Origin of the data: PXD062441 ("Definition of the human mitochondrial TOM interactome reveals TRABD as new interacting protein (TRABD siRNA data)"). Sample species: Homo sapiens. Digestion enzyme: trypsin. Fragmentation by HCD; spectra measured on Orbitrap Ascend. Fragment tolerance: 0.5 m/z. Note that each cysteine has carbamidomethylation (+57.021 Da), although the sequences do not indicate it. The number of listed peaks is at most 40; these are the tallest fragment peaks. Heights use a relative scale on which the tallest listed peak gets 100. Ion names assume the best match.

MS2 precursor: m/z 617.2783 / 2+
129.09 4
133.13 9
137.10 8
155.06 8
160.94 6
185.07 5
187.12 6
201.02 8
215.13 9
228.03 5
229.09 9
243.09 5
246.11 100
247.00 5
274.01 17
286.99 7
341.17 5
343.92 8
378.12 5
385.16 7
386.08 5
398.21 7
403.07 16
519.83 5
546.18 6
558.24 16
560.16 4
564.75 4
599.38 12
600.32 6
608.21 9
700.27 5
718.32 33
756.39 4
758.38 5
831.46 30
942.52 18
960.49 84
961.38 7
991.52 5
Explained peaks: 246.11 a2 | 960.49 y8 | 718.32 y6 | 831.46 y7 | 942.52 y8-H2O | 274.01 b2 | 403.07 b3 | 558.24 y5 | 608.21 parent-H2O^2+ | 133.13 a1 | 155.06 y1 | 137.10 y1-H2O | 385.16 b3-H2O | 961.38 y8 iso1 | 398.21 y4 | 341.17 y3 | 700.27 y6-H2O
Likeliest peptide: CIELCCGSVK[Label:13C(6)15N(2)] (confidence 0.99)
Formula: C42[13C]6H84N12[15N]2O17S3; Theoretical neutral mass: 1232.5443 Da; Error: -1.8 ppm; Bonds covered: 7 of 9; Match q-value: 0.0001; Protein match: Sodium/potassium-transporting ATPase subunit alpha-1 (ATP1A1, P05023); Protein positions: 459-468; Protein's organism: Homo sapiens